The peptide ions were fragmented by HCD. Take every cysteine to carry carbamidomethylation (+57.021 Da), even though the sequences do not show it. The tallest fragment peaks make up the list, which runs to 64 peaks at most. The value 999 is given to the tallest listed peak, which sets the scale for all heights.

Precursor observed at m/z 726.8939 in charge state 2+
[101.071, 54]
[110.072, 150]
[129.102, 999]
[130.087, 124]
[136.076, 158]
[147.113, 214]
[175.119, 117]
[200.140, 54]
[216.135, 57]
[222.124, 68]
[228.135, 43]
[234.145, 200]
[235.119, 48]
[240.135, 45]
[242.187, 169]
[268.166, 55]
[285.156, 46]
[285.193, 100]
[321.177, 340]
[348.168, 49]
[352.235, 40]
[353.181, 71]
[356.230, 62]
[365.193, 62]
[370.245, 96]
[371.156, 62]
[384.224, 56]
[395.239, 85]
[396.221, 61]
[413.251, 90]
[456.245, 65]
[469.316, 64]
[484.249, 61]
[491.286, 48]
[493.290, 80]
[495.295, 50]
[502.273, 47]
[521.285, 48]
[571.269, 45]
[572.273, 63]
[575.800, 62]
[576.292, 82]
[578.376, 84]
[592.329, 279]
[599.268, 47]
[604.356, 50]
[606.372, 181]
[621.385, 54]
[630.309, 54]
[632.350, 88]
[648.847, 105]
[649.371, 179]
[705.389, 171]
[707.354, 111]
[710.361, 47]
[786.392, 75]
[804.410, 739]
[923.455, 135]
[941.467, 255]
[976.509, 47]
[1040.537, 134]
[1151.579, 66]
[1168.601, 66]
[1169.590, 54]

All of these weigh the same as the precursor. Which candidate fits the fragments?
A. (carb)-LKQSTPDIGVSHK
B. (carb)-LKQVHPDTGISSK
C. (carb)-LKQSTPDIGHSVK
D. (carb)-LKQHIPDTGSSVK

B; (carb)-LKQVHPDTGISSK.

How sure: firm, 99%
Identified fragments: a1 = 129.102; y8 = 804.410; y3 = 321.177; y6 = 592.329; y9 = 941.467; y1 = 147.113; y2 = 234.145; b5 = 649.371; Imm-H = 110.072; y9-H2O = 923.455; y10 = 1040.537; y1-NH3 = 130.087; y7 = 707.354; y12^2+ = 648.847; b2 = 285.193; b3 = 413.251; b5-NH3 = 632.350; b3-H2O = 395.239; y11-NH3^2+ = 576.292; int. KQVH = 493.290; y8-H2O = 786.392; y11 = 1168.601; y11-NH3 = 1151.579; y11-H2O^2+ = 575.800; int. PDTG = 371.156; int. KQV = 356.230; int. QVH = 365.193; b3-NH3 = 396.221; y2-H2O = 216.135; b2-NH3 = 268.166; int. QV-CO = 200.140; Imm-Q = 101.071; a5 = 621.385; b4-NH3 = 495.295; int. HP = 235.119; y5 = 491.286; int. PDTGIS = 571.269; int. QV = 228.135